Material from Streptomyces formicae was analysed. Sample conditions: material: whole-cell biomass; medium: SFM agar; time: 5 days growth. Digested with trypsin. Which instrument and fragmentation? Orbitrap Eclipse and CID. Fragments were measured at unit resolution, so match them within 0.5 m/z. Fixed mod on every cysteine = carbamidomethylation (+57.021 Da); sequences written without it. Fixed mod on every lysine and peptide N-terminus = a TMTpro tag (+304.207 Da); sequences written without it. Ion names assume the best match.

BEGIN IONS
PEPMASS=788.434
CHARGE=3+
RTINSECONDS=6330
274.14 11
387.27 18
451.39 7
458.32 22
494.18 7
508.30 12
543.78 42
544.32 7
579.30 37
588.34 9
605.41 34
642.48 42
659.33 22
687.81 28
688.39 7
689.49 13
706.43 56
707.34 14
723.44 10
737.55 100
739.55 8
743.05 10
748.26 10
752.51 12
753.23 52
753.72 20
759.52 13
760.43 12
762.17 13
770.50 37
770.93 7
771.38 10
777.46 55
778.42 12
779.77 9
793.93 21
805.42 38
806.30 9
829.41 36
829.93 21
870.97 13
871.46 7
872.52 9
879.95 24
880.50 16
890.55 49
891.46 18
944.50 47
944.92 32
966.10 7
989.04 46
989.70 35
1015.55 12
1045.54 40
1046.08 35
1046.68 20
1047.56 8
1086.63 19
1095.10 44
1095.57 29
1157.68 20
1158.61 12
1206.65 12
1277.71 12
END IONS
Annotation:
| m/z | ion |
|---|---|
| 274.14 | y2 |
| 387.27 | y3 |
| 458.32 | y4 |
| 605.41 | y5 |
| 706.43 | y6 |
| 777.46 | y7 |
| 890.55 | y8 |
| 989.70 | y9 |
| 1206.65 | y11 |
| 1277.71 | y12 |
| 805.42 | b4 |
| 1015.55 | b6 |
| 508.30 | b6++ |
| 1086.63 | b7 |
| 1157.68 | b8 |
| 687.81 | b10++ |
| 737.55 | b11++ |
| 793.93 | b12++ |
| 829.41 | b13++ |
| 879.95 | b14++ |
| 989.04 | b16++ |
| 1045.54 | b17++ |
| 1095.10 | b18++ |
| 588.34 | y5-NH3 |
| 689.49 | y6-NH3 |
| 759.52 | y7-H2O |
| 872.52 | y8-H2O |
| 770.93 | y15-H2O++ |
| 870.97 | b14-H2O++ |
| 944.50 | b15-H2O++ |
| 659.33 | b3-H2O or b9++ |
| 707.34 | y6 13C |
| 778.42 | y7 13C |
| 806.30 | b4 13C |
| 891.46 | y8 13C |
| 1158.61 | b8 13C |
First choice: WGEQPLAACGVLATFALVR
ID confidence: almost certain
Intensity explained: 64%
Backbone bonds with an ion: 13 of 18
Protein match: Molecular chaperone Hsp90 (KY5_3622c, A0A291QA26)
Position in protein: 691-709
Neutral mass: 2362.280 Da
Stretches of unproven order: W1-Q4, P5-L6, C9-G10